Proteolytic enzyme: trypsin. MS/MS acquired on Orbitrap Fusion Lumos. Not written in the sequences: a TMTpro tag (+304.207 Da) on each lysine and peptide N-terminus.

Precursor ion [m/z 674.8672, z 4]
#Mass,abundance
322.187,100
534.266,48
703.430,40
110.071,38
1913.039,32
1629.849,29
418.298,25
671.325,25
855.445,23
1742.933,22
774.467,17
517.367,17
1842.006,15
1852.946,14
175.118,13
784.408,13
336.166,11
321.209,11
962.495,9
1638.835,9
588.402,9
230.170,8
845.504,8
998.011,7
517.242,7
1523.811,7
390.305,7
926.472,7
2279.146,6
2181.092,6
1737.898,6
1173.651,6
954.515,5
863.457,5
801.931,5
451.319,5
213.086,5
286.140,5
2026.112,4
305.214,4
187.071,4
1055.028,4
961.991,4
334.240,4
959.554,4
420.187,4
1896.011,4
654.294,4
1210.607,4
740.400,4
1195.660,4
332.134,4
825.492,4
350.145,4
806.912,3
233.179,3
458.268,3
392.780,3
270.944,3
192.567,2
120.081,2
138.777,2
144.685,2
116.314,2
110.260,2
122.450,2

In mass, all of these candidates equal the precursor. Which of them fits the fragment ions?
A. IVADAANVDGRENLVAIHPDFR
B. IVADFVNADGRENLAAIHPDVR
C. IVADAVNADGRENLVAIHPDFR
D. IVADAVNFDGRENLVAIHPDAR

IVADAANVDGRENLVAIHPDFR, listed as A.

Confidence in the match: firm, 99%
Annotated peaks: 322.187 y(2), 534.266 y(4), 703.430 b(4), 110.071 Imm-H, 1913.039 b(16), 1629.849 b(13), 418.298 b(1), 671.325 y(5), 855.445 y(7), 1742.933 b(14), 774.467 b(5), 517.367 b(2), 1842.006 b(15), 175.118 y(1), 784.408 y(6), 336.166 y(5)(2+), 962.495 y(17)(2+) iso1, 1638.835 y(14), 588.402 b(3), 845.504 b(6), 517.242 y(4)-NH3, 1523.811 y(13), 390.305 a(1), 926.472 y(16)(2+), 2279.146 y(21), 1737.898 y(15), 1173.651 b(9), 954.515 y(8), 863.457 b(14)-NH3(2+), 213.086 internal PD, 286.140 internal VAD, 2026.112 b(17), 305.214 whole tag, 187.071 internal AD, 1055.028 y(19)(2+), 961.991 y(17)(2+), 959.554 b(7), 420.187 y(3)-NH3, 1896.011 b(16)-NH3, 654.294 y(5)-NH3, 350.145 internal HPD, 806.912 b(13)-NH3(2+), 120.081 Imm-F